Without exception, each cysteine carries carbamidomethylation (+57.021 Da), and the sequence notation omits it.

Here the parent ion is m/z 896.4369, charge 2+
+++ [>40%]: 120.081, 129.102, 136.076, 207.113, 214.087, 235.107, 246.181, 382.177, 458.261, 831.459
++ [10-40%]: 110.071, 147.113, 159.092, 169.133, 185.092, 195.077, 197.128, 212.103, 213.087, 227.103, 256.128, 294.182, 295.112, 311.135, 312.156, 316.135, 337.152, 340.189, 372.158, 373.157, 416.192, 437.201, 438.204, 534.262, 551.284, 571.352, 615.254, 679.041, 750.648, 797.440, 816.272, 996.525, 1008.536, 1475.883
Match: AYFM(+15.99)PASPNPELPDVK
Reliability: 0.98
Modifications: oxidation on M4 | Formula: C82H122N18O25S | Monoisotopic mass: 1790.8549 Da | Intensity explained: 67% | Bonds covered: 7 of 15 | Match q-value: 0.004 | From protein: Vitamin D-binding protein (GC, Q3MHN5) | Protein positions: 311-326 | Organism: Bos taurus | Termini: one end was not made by the enzyme
Peaks accounted for: 120.08 [immonium F], 129.10 [y(1)-H2O+], 136.08 [immonium Y], 147.11 [y(1)+], 185.09 [SP internal], 207.11 [a(2)+], 212.10 [PN internal], 213.09 [PD internal], 227.10 [PE internal], 235.11 [b(2)+], 246.18 [y(2)+], 256.13 [PAS internal], 295.11 [FM(+15.99) internal], 312.16 [PDV internal], 316.14 [M(+15.99)PA internal], 340.19 [PEL internal], 382.18 [b(3)+], 458.26 [y(4)+], 551.28 [PNPEL internal], 797.44 [y(7)+], 1008.54 [y(9)+]

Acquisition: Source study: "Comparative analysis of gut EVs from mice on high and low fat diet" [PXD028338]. Source organism: Mus musculus. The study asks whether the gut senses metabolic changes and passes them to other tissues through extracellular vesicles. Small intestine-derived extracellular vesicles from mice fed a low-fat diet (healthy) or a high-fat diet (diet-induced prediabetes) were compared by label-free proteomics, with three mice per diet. Sample conditions: material: small intestine-derived extracellular vesicles; treatment: high-fat diet; extract: ultracentrifugation and sucrose cushion EV pellet. The protease used was trypsin. Data were collected on Q Exactive HF.